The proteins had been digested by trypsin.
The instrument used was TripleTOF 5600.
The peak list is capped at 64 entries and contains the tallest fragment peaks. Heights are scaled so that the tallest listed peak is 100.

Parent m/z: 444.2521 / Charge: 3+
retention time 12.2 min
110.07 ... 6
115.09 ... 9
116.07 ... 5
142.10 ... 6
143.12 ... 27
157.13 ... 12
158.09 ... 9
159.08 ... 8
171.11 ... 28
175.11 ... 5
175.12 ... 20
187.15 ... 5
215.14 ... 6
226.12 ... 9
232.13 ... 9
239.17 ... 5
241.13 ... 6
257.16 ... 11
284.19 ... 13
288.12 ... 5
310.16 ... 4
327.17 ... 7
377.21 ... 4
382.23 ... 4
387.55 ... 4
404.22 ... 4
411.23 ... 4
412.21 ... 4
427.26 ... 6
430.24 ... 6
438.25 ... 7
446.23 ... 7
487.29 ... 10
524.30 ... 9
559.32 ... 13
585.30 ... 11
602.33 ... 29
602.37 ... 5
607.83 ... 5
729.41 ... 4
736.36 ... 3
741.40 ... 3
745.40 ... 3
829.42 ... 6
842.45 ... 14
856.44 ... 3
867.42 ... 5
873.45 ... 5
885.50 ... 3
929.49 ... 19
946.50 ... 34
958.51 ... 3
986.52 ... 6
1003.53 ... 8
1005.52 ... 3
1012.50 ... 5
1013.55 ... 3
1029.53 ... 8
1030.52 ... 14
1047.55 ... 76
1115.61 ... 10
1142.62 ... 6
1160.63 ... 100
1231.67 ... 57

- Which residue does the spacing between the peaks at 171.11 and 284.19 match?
  Taking the difference yields 113.08, in agreement with leucine or isoleucine (L/I), residue mass 113.08.

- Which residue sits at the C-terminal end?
  Arginine (R)

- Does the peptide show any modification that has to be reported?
  No.

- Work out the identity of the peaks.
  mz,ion
175.12,y1 +R
377.21,y3 +TT
602.33,y5 +PQ
430.24,y7^2+ +TR
946.50,y8 +S
1047.55,y9 +T
524.30,y9^2+
1160.63,y10 +I
387.55,y10^3+
1231.67,y11 +A
411.23,y11^3+
171.11,b2 +VA
284.19,b3 +I
729.41,b7
158.09,y1-NH3
585.30,y5-NH3
741.40,y6-NH3
842.45,y7-NH3
929.49,y8-NH3
1029.53,y9-H2O
1030.52,y9-NH3
1142.62,y10-H2O
607.83,y11-NH3^2+
143.12,a2
438.25,parent-H2O^3+
187.15,int. IT-CO
215.14,int. IT
226.12,int. PQ
327.17,int. PQT
446.23,int. TSTR

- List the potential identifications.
  VAITSTRPQTTR
Posterior probability: 99%